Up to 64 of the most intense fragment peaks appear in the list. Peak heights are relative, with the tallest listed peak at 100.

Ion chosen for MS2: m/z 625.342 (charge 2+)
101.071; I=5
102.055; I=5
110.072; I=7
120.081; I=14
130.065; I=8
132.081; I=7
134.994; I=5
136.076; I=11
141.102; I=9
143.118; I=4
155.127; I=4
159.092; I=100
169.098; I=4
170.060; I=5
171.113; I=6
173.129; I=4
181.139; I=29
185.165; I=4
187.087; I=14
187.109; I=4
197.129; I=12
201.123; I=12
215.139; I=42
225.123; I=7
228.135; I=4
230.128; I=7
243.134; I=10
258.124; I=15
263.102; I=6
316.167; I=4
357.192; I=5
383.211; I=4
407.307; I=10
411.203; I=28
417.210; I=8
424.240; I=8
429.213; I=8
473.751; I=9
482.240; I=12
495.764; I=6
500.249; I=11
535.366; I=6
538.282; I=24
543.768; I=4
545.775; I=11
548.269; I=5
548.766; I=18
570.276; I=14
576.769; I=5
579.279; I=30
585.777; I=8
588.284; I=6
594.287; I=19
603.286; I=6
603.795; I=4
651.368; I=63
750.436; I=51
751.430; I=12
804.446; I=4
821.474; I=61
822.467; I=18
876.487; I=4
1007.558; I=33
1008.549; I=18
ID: ELWAVLNGWR[Label:13C(6)]
Certainty: very high, 99%
Share of listed intensity explained: 60%; Source protein: Sorcin (SRI, P30626); Protein positions: 97-106; Protein's organism: Homo sapiens; Order not fixed by the main ion series: E1-L2, G8-W9
Interpreted peaks: 181.14 = y(1) | 424.24 = y(3) | 538.28 = y(4) | 651.37 = y(5) | 750.44 = y(6) | 821.47 = y(7) | 1007.56 = y(8) | 243.13 = b(2) | 429.21 = b(3) | 500.25 = b(4) | 804.45 = y(7)-NH3 | 495.76 = y(8)-NH3++ | 225.12 = b(2)-H2O | 411.20 = b(3)-H2O | 482.24 = b(4)-H2O | 102.06 = a(1) | 215.14 = a(2) | 143.12 = int. AV-CO | 171.11 = int. AV | 228.14 = int. LN | 230.13 = int. WA-CO | 258.12 = int. WA | 357.19 = int. WAV | 159.09 = W immonium

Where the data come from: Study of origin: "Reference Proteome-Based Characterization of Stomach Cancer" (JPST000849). Sample organism: Homo sapiens. Sample details: strain: SNU-1; material: cells; health: stomach cancer; fraction: fraction 7. The proteins underwent trypsin digestion. Mass spectrometer Q Exactive, fragmentation HCD.